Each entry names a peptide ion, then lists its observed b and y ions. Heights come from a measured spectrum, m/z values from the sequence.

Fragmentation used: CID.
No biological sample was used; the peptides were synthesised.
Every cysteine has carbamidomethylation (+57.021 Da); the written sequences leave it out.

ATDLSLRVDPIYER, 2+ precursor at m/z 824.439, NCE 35
677.362 (999) [y5+]
680.883 (270) [y11++]
738.396 (20) [y12++]
757.420 (20) [b7+]
792.389 (40) [y6+]
856.489 (10) [b8+]
891.457 (20) [y7+]
971.516 (959) [b9+]
1181.652 (20) [b11+]
1344.716 (10) [b12+]
1473.758 (40) [b13+]

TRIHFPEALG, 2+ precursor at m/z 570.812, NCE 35
189.123 (10) [y2+]
376.714 (10) [b6++]
441.235 (140) [b7++]
476.754 (999) [b8++]
486.256 (260) [y5+]
508.299 (170) [b4+]
533.296 (759) [b9++]
633.324 (100) [y6+]
655.367 (400) [b5+]
770.383 (10) [y7+]
881.463 (30) [b7+]
952.500 (60) [b8+]

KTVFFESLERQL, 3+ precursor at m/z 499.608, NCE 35
260.160 (30) [y2+]
273.156 (10) [y4++]
312.181 (30) [b5++]
329.218 (140) [b3+]
373.214 (230) [y6++]
376.703 (140) [b6++]
416.262 (230) [y3+]
420.219 (110) [b7++]
437.735 (70) [y7++]
476.287 (320) [b4+]
511.269 (30) [y8++]
541.282 (180) [b9++]
545.304 (909) [y4+]
584.803 (40) [y9++]
619.332 (220) [b10++]
623.355 (120) [b5+]
658.388 (120) [y5+]
683.362 (999) [b11++]
684.862 (240) [y11++]
745.420 (150) [y6+]
752.398 (200) [b6+]
839.430 (130) [b7+]
952.514 (20) [b8+]

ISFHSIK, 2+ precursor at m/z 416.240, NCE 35
147.113 (80) [y1+]
201.123 (250) [b2+]
242.648 (20) [y4++]
260.197 (30) [y2+]
316.182 (260) [y5++]
347.229 (170) [y3+]
348.192 (20) [b3+]
359.698 (420) [y6++]
484.288 (200) [y4+]
485.251 (120) [b4+]
572.283 (70) [b5+]
631.356 (999) [y5+]
685.367 (150) [b6+]
718.388 (869) [y6+]

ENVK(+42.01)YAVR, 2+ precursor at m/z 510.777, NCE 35
175.119 (460) [y1+]
244.093 (60) [b2+]
257.137 (70) [b4++]
274.187 (410) [y2+]
339.700 (120) [y5++]
343.161 (80) [b3+]
345.224 (999) [y3+]
389.235 (230) [y6++]
446.256 (30) [y7++]
508.288 (60) [y4+]
676.330 (50) [b5+]
678.393 (490) [y5+]
747.367 (70) [b6+]
777.462 (170) [y6+]
846.436 (60) [b7+]

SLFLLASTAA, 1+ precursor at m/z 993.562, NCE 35
574.360 (51) [b5+]
645.397 (205) [b6+]
646.377 (51) [y7+]
732.429 (128) [b7+]
833.477 (256) [b8+]
904.514 (999) [b9+]

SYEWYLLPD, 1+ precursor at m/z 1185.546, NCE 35
729.288 (20) [b5+]
806.408 (10) [y6+]
842.372 (160) [b6+]
955.456 (999) [b7+]
1052.509 (20) [b8+]

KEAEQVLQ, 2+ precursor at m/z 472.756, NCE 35
147.076 (260) [y1+]
258.145 (20) [b2+]
260.160 (300) [y2+]
329.182 (40) [b3+]
343.179 (30) [b6++]
359.229 (90) [y3+]
399.721 (90) [b7++]
458.225 (769) [b4+]
487.287 (60) [y4+]
586.283 (130) [b5+]
616.330 (30) [y5+]
685.352 (370) [b6+]
687.367 (20) [y6+]
798.436 (999) [b7+]

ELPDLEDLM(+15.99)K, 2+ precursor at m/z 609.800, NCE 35
243.134 (30) [b2+]
326.155 (10) [y5++]
407.232 (10) [y3+]
455.214 (30) [b4+]
488.736 (999) [y8++]
522.259 (110) [y4+]
545.278 (20) [y9++]
568.298 (30) [b5+]
651.302 (90) [y5+]
697.340 (20) [b6+]
764.386 (20) [y6+]
879.413 (20) [y7+]
976.466 (150) [y8+]
1072.487 (10) [b9+]